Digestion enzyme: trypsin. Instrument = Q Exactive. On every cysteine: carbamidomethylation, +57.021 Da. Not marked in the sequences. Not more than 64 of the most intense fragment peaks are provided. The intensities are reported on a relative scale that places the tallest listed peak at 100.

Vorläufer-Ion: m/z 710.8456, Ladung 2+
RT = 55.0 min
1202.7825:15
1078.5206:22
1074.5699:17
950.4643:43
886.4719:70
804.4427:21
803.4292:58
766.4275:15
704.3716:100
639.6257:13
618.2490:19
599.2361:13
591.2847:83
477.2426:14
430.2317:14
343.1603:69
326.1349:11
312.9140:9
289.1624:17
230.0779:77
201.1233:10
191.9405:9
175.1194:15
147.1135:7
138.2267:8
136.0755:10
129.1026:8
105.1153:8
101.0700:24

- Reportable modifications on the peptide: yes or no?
  Yes. To report: oxidation on M5.

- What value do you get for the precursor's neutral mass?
  Applying (m/z − 1.00728) × 2 yields 1419.677 Da.

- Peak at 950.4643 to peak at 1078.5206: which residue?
  The residue mass of glutamine (Q) is 128.0586, which matches the gap of 128.0563.

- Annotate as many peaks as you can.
  Q immonium 101.0700
y(1) 175.1194
b(2) 230.0779
y(2) 289.1624
b(3)-NH3 326.1349
b(3) 343.1603
y(4) 477.2426
y(5) 591.2847
b(5) 618.2490
y(6) 704.3716
y(7) 803.4292
y(8)-CH4SO 886.4719
y(8) 950.4643
y(9) 1078.5206

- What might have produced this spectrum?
  NDLQM(ox)VINSTNR
Assignment confidence: 0.99

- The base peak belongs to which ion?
  Identity of m/z 704.3716: y(6) - the last 6 residues (INSTNR), charge 1+.